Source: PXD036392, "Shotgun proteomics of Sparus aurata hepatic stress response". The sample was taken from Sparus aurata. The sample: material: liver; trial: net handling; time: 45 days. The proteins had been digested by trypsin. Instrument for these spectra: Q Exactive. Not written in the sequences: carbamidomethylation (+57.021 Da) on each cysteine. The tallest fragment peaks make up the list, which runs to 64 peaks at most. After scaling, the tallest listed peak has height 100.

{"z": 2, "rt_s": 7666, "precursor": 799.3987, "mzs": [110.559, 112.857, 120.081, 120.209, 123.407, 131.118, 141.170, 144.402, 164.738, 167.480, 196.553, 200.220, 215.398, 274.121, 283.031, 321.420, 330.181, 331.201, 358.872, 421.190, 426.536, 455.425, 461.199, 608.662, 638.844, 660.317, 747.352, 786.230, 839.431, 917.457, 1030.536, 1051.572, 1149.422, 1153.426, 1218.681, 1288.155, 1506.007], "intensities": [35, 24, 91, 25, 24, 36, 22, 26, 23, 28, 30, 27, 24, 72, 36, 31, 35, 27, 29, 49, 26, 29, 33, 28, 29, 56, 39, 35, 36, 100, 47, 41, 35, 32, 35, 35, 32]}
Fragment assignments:
660.317,y6
747.352,y7 +S
917.457,y9 +GL
1030.536,y10 +L
274.121,b2 +LC
421.190,b3 +F
120.081,F immonium
Potential peptides:
1) LCFFLGLSPSAEEK (prob. 0.90)
Elemental formula: C73H112N16O22S | Calculated monoisotopic mass: 1596.7858 Da | Precursor error: -1.8 ppm | Explained intensity: 33% | Backbone bonds with an ion: 6 of 13 | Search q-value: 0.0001 | Source protein: Sulfotransferase (LOC115584909, A0A671VJX6) | Protein positions: 225-238 | Order not fixed by the main ion series: L1-C2, G6-L7, P9-K14